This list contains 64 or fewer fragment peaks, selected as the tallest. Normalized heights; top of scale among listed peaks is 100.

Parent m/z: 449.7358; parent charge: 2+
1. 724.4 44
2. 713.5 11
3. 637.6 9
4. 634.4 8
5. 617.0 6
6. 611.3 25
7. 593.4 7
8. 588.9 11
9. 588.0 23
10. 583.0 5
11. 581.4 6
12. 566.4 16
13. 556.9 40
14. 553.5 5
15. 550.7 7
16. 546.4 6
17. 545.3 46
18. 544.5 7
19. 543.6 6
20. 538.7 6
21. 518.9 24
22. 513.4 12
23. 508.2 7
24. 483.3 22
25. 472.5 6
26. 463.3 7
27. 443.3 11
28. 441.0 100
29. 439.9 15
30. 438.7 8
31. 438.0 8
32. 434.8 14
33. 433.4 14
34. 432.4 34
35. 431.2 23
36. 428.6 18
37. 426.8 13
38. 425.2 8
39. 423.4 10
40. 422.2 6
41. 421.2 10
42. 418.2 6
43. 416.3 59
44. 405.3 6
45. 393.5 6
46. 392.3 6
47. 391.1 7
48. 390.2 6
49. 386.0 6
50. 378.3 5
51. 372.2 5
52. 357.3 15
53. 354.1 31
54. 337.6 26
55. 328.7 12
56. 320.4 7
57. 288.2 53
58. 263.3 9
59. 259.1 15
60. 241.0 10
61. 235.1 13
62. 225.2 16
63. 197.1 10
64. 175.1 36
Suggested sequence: [+42.0106]-AVEDPGIR
Confidence in the match: weak
Next best: GQRPGGGNR, very weak
Precursor neutral mass: 897.457 Da
Fragment matches (top candidate): y1 (175.1), y2 (288.2), y4-NH3 (425.2), precursor-H2O^2+ (441.0), b6 (611.3), b7 (724.4)

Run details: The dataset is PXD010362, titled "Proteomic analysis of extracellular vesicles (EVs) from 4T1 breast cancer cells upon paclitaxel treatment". The biological material was derived from Mus musculus. Spectra from LTQ Orbitrap Elite. Low-resolution MS/MS; allow 0.5 m/z on fragment masses.